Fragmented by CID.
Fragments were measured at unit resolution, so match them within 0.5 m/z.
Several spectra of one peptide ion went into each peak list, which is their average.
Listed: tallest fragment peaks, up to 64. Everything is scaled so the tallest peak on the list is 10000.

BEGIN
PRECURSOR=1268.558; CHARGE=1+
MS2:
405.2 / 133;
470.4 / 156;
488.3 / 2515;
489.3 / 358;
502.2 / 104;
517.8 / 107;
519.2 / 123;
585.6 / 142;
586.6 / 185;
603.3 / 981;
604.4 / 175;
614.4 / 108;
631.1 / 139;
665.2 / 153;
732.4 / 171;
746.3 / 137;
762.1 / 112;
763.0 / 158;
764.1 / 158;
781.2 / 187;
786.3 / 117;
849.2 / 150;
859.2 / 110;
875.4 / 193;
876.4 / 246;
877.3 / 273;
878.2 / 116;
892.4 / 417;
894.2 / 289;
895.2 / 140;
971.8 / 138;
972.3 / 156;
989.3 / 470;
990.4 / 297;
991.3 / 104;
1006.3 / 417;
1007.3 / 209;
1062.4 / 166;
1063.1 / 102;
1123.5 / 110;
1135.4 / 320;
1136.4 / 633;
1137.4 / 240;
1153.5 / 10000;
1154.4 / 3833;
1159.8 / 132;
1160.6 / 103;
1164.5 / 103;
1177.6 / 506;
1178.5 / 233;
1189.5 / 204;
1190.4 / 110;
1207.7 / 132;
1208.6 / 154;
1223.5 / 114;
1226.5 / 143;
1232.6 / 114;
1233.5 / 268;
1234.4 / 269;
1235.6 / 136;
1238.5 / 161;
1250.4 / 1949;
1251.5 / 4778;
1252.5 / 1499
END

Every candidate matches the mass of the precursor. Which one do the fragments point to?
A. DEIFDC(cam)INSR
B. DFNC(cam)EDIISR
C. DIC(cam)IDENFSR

Candidate B, DFNC(cam)EDIISR. Looking at matched b and y ions, we get 4 for A, 8 for B and 4 for C.

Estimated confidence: 99%
Ions assigned:
1153.5	y9
1251.5	p-NH3
1154.4	y9 iso1
488.3	y4
1250.4	p-H2O
603.3	y5
892.4	y7
489.3	y4 iso1
604.4	y5 iso1